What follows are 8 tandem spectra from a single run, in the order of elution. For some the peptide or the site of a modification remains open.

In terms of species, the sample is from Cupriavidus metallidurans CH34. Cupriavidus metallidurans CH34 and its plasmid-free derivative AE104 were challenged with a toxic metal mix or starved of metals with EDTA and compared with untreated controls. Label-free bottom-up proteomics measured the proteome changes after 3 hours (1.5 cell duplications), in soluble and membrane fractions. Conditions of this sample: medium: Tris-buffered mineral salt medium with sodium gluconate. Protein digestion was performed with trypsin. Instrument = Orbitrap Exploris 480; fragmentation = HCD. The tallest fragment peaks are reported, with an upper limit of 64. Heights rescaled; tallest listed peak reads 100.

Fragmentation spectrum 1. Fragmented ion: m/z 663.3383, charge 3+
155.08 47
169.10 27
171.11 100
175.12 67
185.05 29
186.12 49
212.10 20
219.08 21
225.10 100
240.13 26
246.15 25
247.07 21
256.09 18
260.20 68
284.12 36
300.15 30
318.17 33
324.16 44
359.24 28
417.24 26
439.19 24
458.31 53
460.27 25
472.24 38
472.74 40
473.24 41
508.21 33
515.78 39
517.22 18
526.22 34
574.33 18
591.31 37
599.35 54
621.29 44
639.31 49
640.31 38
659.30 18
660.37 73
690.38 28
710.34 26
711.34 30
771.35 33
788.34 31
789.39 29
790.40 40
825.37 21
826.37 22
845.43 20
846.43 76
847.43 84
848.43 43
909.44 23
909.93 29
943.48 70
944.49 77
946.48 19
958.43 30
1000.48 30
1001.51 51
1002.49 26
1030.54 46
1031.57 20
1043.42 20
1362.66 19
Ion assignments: 260.20: y2 +LK, 460.27: y4 +AE, 591.31: y5 +M, 690.38: y6 +V, 1030.54: y9 +PDK, 515.78: y9 2+, 909.44: y16 2+, 171.11: b2 +AV, 300.15: b3 +E, 958.43: b9, 909.93: y16 2+ 13C
Potential peptides:
1. AVEAAK[Carbamidomethyl]TDDPDKVMAELK	0.35

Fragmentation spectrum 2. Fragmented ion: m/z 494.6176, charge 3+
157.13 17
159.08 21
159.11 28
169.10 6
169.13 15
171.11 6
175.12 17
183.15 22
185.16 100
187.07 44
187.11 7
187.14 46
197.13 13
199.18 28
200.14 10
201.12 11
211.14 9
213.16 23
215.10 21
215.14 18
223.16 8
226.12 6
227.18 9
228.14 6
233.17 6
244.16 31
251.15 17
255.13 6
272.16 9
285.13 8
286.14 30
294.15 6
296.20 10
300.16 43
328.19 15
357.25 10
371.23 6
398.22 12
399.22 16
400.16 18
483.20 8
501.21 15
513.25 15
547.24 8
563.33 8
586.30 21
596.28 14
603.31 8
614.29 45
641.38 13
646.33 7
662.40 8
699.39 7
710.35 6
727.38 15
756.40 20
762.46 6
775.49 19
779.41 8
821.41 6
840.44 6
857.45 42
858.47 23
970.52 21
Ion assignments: 244.16: y2 +PK, 357.25: y3 +L, 641.38: y5 +FH, 756.40: y6 +N[Deamidated], 857.45: y7 +T, 970.52: y8 +I, 213.16: b2 +IV, 328.19: b3 +D, 399.22: b4 +A, 840.44: y7-NH3, 185.16: a2, 371.23: a4, 286.14: internal VDA, 300.16: internal DAL, 398.22: internal FHL, 400.16: internal N[Deamidated]FH, 501.21: internal TN[Deamidated]FH, 513.25: internal N[Deamidated]FHL
Potential peptides:
1. IVDALITN[Deamidated]FHLPK	0.99
Modified residues: deamidation on N8
Precursor mass error: +1.4 ppm
Taxon: Cupriavidus metallidurans
Order not shown by the fragments: I1-V2, F9-H10, P12-K13

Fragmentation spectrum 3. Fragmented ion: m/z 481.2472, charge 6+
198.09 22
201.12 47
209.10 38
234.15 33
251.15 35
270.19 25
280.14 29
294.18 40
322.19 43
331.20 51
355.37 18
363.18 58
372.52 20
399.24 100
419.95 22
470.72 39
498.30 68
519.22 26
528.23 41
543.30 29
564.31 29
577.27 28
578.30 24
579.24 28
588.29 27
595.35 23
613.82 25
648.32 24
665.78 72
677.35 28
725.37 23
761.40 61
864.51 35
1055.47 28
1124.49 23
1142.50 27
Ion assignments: 234.15: y2 +SK, 331.20: y3 +P, 588.29: y6 +GEA, 725.37: y7 +H, 363.18: y7 2+, 543.30: y15 3+, 270.19: b2 +RI, 399.24: b3 +E, 498.30: b4 +V, 470.72: b8 2+, 1055.47: b9 +D, 528.23: b9 2+, 1142.50: b10 +S, 519.22: b9-H2O 2+, 1124.49: b10-H2O, 201.12: internal SI, 209.10: internal AH, 251.15: internal LH, 280.14: internal AAH
Potential peptides:
1. RIEVET[Dehydrated]DDDSIAAHFLHLLHGEAPSK	0.15
2. RIEVETD[Dehydrated]DDSIAAHFLHLLHGEAPSK	0.10
3. RIEVETDD[Dehydrated]DSIAAHFLHLLHGEAPSK	0.10
4. RIEVE[Dehydrated]TDDDSIAAHFLHLLHGEAPSK	0.05

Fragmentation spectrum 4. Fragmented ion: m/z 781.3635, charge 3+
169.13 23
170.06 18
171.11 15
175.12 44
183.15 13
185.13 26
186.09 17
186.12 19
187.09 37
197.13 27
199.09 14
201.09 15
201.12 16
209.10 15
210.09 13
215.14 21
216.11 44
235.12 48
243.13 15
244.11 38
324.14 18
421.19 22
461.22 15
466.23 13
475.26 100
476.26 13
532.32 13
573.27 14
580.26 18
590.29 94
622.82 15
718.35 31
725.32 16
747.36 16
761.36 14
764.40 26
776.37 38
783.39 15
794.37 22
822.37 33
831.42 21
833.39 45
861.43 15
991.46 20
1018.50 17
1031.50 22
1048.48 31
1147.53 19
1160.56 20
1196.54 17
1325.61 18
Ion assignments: 175.12: y1 +R, 475.26: y4 +ATQ, 590.29: y5 +N[Deamidated], 776.37: y6 +W, 833.39: y7 +G, 991.46: y9 +GT, 1048.48: y10 +G, 244.11: b2 +GW, 822.37: b7, 1018.50: b9 +PV, 1147.53: b10 +E, 573.27: y5-NH3, 216.11: a2, 169.13: internal PV-CO, 197.13: internal PV, 235.12: internal PH, 324.14: internal HW
Potential peptides:
1. GWSAPHWPVEFGGTGWN[Deamidated]ATQR	0.98
Modified residues: deamidation on N17
Precursor mass error: +0.9 ppm
Taxon: Cupriavidus metallidurans
Order not shown by the fragments: G1-W2, S3-W7, P8-V9, G13-T14, A18-Q20

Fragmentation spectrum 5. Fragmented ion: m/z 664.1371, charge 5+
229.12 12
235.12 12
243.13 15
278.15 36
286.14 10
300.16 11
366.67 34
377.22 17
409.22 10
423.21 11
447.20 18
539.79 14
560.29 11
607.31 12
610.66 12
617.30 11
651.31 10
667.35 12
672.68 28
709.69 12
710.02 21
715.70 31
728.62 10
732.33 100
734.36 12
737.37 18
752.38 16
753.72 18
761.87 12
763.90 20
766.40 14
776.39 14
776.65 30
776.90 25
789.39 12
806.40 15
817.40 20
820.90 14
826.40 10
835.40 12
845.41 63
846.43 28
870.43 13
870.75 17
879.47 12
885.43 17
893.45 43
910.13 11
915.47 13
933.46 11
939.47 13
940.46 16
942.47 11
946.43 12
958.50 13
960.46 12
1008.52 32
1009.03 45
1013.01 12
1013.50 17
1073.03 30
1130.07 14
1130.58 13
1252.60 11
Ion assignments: 278.15: y2 +MK, 377.22: y3 +V, 737.37: y6 +C[Carbamidomethyl]TV, 893.45: y8 +GV, 539.79: y9 2+ +K[Carbamidomethyl], 763.90: y13 2+, 915.47: y15 2+ +FR, 610.66: y15 3+, 1008.52: y17 2+ +GE, 672.68: y17 3+, 1073.03: y18 2+ +E, 715.70: y18 3+, 409.22: b4, 946.43: b9, 286.14: internal DLG, 300.16: internal LEG, 447.20: internal DPPH, 560.29: internal PPHDL, 617.30: internal PPHDLG
Potential peptides:
1. VDPPHDLGDILEGEFRPGFFK[Carbamidomethyl]GVC[Carbamidomethyl]TVVMK	0.40

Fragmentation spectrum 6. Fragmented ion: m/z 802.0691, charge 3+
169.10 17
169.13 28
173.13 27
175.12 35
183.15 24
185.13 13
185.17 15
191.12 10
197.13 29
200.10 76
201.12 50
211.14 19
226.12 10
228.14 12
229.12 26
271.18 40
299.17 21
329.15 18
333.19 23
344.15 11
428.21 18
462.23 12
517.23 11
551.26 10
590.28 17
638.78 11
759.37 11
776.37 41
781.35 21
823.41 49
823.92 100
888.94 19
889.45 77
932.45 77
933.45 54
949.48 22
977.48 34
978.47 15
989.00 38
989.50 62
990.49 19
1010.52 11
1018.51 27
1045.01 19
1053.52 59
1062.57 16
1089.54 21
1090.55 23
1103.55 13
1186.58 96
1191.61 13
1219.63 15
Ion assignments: no assignments
Potential peptides: no confident match

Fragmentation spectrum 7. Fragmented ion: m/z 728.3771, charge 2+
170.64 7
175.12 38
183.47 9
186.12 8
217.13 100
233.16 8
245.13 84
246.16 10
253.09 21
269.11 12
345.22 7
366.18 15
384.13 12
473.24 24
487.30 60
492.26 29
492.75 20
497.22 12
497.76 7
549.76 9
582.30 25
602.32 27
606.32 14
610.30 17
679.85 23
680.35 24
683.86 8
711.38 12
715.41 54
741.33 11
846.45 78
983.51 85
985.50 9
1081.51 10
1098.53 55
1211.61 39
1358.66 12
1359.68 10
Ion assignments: 175.12: y1 +R, 246.16: y2 +A, 487.30: y4 +QI, 602.32: y5 +D, 715.41: y6 +L, 846.45: y7 +M, 983.51: y8 +H, 492.26: y8 2+, 1098.53: y9 +D, 549.76: y9 2+, 1211.61: y10 +L, 606.32: y10 2+, 679.85: y11 2+ +F, 245.13: b2 +PF, 473.24: b4 +LD, 610.30: b5 +H, 741.33: b6 +M, 1081.51: y9-NH3, 217.13: a2, 582.30: a5, 253.09: internal DH, 269.11: internal HM, 366.18: internal LDH, 384.13: internal DHM, 497.22: internal LDHM, 680.35: y11 2+ 13C
Potential peptides:
1. PFLDHMLDQIAR	0.99
Modified residues: none
Precursor mass error: +3.9 ppm
Taxon: Cupriavidus metallidurans
Order not shown by the fragments: Q9-I10

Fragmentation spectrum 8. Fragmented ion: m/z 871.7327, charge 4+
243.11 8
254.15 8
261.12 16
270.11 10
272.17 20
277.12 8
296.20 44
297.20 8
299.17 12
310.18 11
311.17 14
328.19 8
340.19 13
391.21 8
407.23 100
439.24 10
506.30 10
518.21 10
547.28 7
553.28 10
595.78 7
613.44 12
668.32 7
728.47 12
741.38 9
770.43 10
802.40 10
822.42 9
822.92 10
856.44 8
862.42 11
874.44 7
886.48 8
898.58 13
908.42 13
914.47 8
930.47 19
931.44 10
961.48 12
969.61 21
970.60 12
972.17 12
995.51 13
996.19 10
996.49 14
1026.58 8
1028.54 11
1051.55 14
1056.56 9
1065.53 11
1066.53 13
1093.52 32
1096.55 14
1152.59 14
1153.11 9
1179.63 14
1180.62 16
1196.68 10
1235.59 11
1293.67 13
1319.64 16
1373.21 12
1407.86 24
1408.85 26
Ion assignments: 613.44: y5, 728.47: y6 +D, 898.58: y8 +GL, 969.61: y9 +A, 1407.86: y13, 770.43: b7, 930.47: b8 +C[Carbamidomethyl], 1093.52: b9 +Y, 547.28: b9 2+, 595.78: b10 2+ +P, 1319.64: b11 +E, 1293.67: b24 2+, 995.51: b28 3+, 1065.53: a9, 340.19: internal PEL, 1066.53: a9 13C, 1408.85: y13 13C
Potential peptides:
1. ANFRPAIC[Carbamidomethyl]YPELTGASSLKPELVAGLDILIVR	0.90
Modified residues: carbamidomethylation on C8
Precursor mass error: +1.6 ppm
Taxon: Cupriavidus metallidurans
Order not shown by the fragments: A1-I7, L12-K19, P20-V23, G25-L26, L29-R32